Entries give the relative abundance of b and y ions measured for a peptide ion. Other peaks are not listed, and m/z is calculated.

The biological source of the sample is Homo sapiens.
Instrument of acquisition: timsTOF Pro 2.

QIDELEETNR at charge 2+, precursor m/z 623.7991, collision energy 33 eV
289.162 305 y2
357.177 547 b3
390.210 431 y3
519.252 694 y4
648.295 999 y5
761.379 368 y6
890.421 725 y7
1005.448 210 y8

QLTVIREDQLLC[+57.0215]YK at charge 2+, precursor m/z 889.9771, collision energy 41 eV
310.176 720 y2
470.207 838 y3
583.291 984 y4
696.375 705 y5
824.433 999 y6
955.521 220 b8
1068.503 338 y8
1196.663 529 b10
1309.747 176 b11

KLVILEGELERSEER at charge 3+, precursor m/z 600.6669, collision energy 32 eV
341.255 506 b3
454.339 961 b4
552.768 999 y9^2
617.289 519 y10^2
673.831 771 y11^2
676.337 683 y5
730.373 506 y12^2
748.920 809 b13^2
779.907 974 y13^2
836.449 721 y14^2